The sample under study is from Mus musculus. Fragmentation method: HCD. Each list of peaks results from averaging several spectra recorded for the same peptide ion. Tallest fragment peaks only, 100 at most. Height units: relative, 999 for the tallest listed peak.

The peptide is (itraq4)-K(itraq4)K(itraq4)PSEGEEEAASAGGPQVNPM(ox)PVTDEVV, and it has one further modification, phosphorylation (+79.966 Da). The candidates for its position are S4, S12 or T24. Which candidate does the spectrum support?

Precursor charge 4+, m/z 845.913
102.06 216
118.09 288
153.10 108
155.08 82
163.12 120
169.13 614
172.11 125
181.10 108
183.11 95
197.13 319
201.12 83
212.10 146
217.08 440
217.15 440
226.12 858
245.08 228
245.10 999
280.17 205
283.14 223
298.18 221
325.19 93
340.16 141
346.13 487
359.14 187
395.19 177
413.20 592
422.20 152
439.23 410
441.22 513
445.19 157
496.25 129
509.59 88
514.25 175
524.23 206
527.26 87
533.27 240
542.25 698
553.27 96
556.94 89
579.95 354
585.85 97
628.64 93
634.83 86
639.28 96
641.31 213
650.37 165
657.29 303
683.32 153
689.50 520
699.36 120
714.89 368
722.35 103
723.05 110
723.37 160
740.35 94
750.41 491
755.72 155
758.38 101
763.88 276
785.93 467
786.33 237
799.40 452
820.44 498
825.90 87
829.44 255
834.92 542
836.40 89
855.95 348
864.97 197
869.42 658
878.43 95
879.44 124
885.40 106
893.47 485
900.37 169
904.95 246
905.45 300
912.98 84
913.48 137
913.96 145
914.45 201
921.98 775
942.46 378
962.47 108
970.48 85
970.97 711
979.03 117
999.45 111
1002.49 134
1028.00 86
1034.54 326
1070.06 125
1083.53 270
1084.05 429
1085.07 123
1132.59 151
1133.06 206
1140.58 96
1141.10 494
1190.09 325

Localized to S4: (itraq4)-K(itraq4)K(itraq4)PS(ph)EGEEEAASAGGPQVNPM(ox)PVTDEVV. b9^2 at 763.88, b10^2 at 799.40 and b11^2 at 834.92 can be explained by S4 but not by S12. b11^2 at 834.92, y8 at 905.45 and b14^2 at 942.46 will fit S4 but will not fit T24.

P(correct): 99%
Peaks accounted for: 102.06 (imm E), 118.09 (y1), 155.08 (int GP), 169.13 (int PV-CO), 183.11 (int VT-H2O), 197.13 (int PV), 201.12 (int VT), 212.10 (int NP), 217.08 (int TD), 217.15 (y2), 226.12 (int PQ), 245.08 (int DE), 245.10 (int PM(ox)), 280.17 (int PVT-H2O), 283.14 (int GPQ), 298.18 (int PVT), 325.19 (int PQV), 340.16 (int GGPQ), 346.13 (int TDE), 359.14 (int NPM(ox)), 413.20 (int PVTD), 439.23 (int PQVN), 441.22 (int PM(ox)PV), 445.19 (int VTDE), 509.59 (b9^3), 533.27 (b10^3), 542.25 (int PVTDE), 556.94 (b11^3), 585.85 (b7-H3PO4^2), 628.64 (b14^3), 634.83 (b7^2), 641.31 (int PVTDEV), 650.37 (b8-H3PO4^2), 657.29 (int PM(ox)PVTD), 683.32 (int PQVNPM(ox)), 689.50 (b2), 699.36 (b8^2), 714.89 (b9-H3PO4^2), 750.41 (b10-H3PO4^2), 755.72 (b18^3), 763.88 (b9^2), 785.93 (b11-H3PO4^2), 799.40 (b10^2), 825.90 (b11-H2O^2), 829.44 (b12-H3PO4^2), 834.92 (b11^2), 864.97 (b13-H3PO4^2), 869.42 (b12-H2O^2), 878.43 (b12^2), 893.47 (b14-H3PO4^2), 904.95 (b13-H2O^2), 905.45 (y8), 913.96 (b13^2), 914.45 (b13^2 isotope), 921.98 (b15-H3PO4^2), 942.46 (b14^2), 962.47 (b15-NH3^2), 970.97 (b15^2), 1002.49 (y9), 1034.54 (b17-H3PO4^2), 1083.53 (b17^2), 1084.05 (b17^2 isotope), 1133.06 (b18^2), 1141.10 (b19-H3PO4^2), 1190.09 (b19^2)